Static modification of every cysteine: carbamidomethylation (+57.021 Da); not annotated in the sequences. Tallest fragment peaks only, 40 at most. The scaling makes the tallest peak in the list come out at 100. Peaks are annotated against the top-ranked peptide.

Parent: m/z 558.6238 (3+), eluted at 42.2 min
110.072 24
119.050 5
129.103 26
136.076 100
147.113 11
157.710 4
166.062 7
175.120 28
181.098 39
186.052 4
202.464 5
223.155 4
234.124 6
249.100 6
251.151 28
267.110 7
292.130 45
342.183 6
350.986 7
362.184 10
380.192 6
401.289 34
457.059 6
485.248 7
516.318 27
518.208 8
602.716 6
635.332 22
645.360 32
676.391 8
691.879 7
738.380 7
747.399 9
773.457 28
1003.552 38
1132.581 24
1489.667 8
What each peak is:
110.072  imm. H
136.076  imm. Y
175.120  y1
223.155  internal-LH-CO
249.100  internal-HE-H2O
251.151  internal-LH
267.110  internal-HE
292.130  b2
401.289  y3
516.318  y4
635.332  y10++
645.360  y5
691.879  y11++
747.399  y12-NH3++
773.457  y6
1003.552  y8
1132.581  y9
Putative peptide: YQLHETEKEDLIR [99%]
Mods: none
Calculated monoisotopic mass: 1672.8420 Da
Error: +4.5 ppm
Matched intensity: 71%
Protein match: U5 small nuclear ribonucleoprotein 200 kDa helicase (SNRNP200, O75643)
Protein positions: 361-373
Measured neutral mass: 1672.850 Da
Residues whose order the peaks leave open: Y1-Q2, T6-E7

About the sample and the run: Organism(s): Homo sapiens. Ions fragmented via HCD.